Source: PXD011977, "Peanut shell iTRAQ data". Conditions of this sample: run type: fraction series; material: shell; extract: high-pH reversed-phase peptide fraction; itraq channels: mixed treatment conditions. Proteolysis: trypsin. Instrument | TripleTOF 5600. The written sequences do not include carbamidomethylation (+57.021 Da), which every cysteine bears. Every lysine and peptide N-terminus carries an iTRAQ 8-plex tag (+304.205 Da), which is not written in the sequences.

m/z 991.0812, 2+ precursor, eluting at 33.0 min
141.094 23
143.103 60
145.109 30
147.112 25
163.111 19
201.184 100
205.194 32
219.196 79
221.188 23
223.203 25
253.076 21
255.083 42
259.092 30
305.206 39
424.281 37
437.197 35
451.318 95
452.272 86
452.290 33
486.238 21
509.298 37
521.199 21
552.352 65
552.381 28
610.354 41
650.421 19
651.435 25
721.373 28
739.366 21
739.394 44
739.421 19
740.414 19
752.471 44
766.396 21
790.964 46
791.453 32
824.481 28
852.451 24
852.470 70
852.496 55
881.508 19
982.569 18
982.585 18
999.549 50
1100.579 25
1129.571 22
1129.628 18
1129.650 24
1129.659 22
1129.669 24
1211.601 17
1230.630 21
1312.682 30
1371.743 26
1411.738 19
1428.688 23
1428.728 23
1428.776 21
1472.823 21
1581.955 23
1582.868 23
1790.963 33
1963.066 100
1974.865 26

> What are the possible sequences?
* FGTEIFTETVTK (99%)

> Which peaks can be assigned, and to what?
ion	m/z
y1	451.318
y3	651.435
y4	752.471
y5	881.508
y6	982.569
y7	1129.650
y9	1371.743
y10	1472.823
b1	452.272
b2	509.298
b3	610.354
b4	739.394
b5	852.470
b6	999.549
b7	1100.579
b4-H2O	721.373
b8-H2O	1211.601
b9-H2O	1312.682
b10-H2O	1411.738
a1	424.281
a5	824.481

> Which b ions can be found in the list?
b1, b2, b3, b4, b5, b6 and b7.

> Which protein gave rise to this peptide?
Thioredoxin reductase (Ahy_Scaffold1g107240, A0A444WV29), residues 120 to 131.